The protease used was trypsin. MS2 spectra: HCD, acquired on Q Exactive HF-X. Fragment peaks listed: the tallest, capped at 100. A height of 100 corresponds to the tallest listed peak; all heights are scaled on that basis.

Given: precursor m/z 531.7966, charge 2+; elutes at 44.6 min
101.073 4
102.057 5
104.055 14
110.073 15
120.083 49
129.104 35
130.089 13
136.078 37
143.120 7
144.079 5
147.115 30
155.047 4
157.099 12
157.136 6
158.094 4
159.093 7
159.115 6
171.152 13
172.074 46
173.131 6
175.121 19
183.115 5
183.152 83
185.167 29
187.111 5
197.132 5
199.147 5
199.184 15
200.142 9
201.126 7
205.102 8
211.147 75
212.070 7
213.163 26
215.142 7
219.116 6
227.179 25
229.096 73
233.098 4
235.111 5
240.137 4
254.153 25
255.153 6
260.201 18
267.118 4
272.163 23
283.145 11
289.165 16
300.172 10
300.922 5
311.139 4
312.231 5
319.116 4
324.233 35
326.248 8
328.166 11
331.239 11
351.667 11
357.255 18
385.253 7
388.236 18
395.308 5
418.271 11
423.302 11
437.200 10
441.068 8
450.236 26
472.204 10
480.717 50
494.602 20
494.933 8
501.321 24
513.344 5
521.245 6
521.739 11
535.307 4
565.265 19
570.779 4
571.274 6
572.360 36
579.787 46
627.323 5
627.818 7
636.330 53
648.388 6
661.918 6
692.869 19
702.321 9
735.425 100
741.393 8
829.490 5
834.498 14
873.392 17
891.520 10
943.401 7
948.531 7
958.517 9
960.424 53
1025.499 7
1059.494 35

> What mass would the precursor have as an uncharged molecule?
1061.579 Da [(m/z − 1.00728) × 2].

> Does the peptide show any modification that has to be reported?
No, nothing to report.

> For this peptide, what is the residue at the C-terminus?
R, arginine.

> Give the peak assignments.
immonium Y 136.078 | a2 144.079 | b2-NH3 155.047 | y1-NH3 158.094 | b2 172.074 | y1 175.121 | b3-NH3 212.070 | b3 229.096 | y3 289.165 | a4 300.172 | b4-NH3 311.139 | b4 328.166 | y4 388.236 | y5 501.321 | y6 572.360 | y7 735.425 | y8 834.498 | y9 891.520 | y10 948.531

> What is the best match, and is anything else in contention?
NGGVYALVGGR
ID confidence: 0.99
Not ruled out: none in contention
Apparently also in the isolation window: IPLLVVSGNHDSSTR (3+, m/z 532.30): b2 211.147 | b3 324.233 | y4 450.236 | y5 565.265 | y8 873.392 | y9 960.424 | y10 1059.494